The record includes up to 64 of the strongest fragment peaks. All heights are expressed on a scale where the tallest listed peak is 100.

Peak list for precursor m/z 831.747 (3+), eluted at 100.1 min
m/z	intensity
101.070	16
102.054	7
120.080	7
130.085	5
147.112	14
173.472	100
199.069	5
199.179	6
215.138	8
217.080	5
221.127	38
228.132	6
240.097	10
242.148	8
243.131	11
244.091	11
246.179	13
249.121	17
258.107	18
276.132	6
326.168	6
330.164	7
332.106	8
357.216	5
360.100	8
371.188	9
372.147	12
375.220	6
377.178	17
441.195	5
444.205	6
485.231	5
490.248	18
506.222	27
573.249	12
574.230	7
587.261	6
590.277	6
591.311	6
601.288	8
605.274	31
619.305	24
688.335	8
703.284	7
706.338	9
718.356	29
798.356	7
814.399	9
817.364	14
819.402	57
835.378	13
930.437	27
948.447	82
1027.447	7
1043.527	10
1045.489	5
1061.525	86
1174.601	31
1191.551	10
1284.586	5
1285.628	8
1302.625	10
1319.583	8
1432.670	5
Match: TFQELSELNEQILETLDDEVK
Confidence: 0.99
Alternative assignments: none found
Modified residues: none | Chemical formula: C108H173N25O42 | Calculated monoisotopic mass: 2492.2170 Da | Explained intensity: 79% | Bond coverage: 17 of 20 | Observed mass: 2492.219 Da | Stretches of unproven order: T1-F2, L8-E10
Fragment assignments:
101.070	16	immonium Q
102.054	7	immonium E
120.080	7	immonium F
130.085	5	y1-NH3+
147.112	14	y1+
173.472	100	unknown
199.069	5	int SE-H2O
199.179	6	unknown
215.138	8	int TL
217.080	5	int SE
221.127	38	a2+
228.132	6	int LN
240.097	10	int QE-H2O
242.148	8	int QI
243.131	11	int EL
244.091	11	int NE
246.179	13	y2+
249.121	17	b2+
258.107	18	int QE
276.132	6	int FQ
326.168	6	unknown
330.164	7	int ELS
332.106	8	unknown
357.216	5	y3-H2O+
360.100	8	int DDE
371.188	9	int QEL
372.147	12	int NEQ
375.220	6	y3+
377.178	17	b3+
441.195	5	unknown
444.205	6	int SELN
485.231	5	int LNEQ
490.248	18	y4+
506.222	27	b4+
573.249	12	unknown
574.230	7	unknown
587.261	6	y5-H2O+
590.277	6	unknown
591.311	6	a5+
601.288	8	b5-H2O+
605.274	31	y5+
619.305	24	b5+
688.335	8	unknown
703.284	7	unknown
706.338	9	b6+
718.356	29	y6+
798.356	7	unknown
814.399	9	unknown
817.364	14	b7-H2O+
819.402	57	y7+
835.378	13	b7+
930.437	27	y8-H2O+
948.447	82	y8+
1027.447	7	unknown
1043.527	10	y9-H2O+
1045.489	5	b9-NH3+
1061.525	86	y9+
1174.601	31	y10+
1191.551	10	b10+
1284.586	5	unknown
1285.628	8	y11-NH3+
1302.625	10	unknown
1319.583	8	unknown
1432.670	5	b12+

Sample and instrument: This sample is of Labeo rohita origin. Proteomic comparison of intestine tissue of Labeo rohita (rohu) infected with Aeromonas hydrophila versus PBS-injected controls, sampled 48 hours after challenge. Label-free discovery proteomics on four pooled samples per group, with targeted SRM validation. The sample: material: intestine tissue; treatment: vehicle (PBS injection); time: 48 hours post infection. Protease for the digest: trypsin. Acquisition: HCD on Orbitrap Fusion.